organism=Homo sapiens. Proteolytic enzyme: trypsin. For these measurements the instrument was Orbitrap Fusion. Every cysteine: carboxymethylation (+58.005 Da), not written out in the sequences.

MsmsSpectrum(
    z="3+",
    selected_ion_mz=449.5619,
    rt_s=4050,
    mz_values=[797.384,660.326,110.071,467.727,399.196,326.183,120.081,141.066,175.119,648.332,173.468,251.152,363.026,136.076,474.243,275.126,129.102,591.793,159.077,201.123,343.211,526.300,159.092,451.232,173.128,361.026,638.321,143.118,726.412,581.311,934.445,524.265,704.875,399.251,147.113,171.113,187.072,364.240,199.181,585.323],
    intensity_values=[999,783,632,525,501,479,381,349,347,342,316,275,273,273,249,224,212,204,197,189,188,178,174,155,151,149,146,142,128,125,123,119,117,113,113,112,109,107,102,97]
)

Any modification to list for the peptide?
No, there is none to report.

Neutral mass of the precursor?
1345.664 Da. Working: subtract the proton mass 1.00728 from the m/z, then multiply by 3.

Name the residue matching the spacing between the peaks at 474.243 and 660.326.
The gap is 186.083, which matches tryptophan (W), residue mass 186.079.

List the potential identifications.
#1 ADIIHHWNANR (confident)

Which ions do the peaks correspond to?
* 110.071 = imm H
* 159.077 = a2
* 159.092 = imm W
* 175.119 = y1
* 187.072 = b2
* 251.152 = internal-IH
* 275.126 = internal-HH
* 399.196 = y6²⁺
* 467.727 = y7²⁺
* 474.243 = y4
* 524.265 = y8²⁺
* 638.321 = y10²⁺
* 660.326 = y5
* 797.384 = y6
* 934.445 = y7

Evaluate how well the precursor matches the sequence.
Against the calculated m/z of 449.5619, the error is -0.1 ppm.

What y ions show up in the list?
y1, y4, y5, y6, y7, y8 and y10.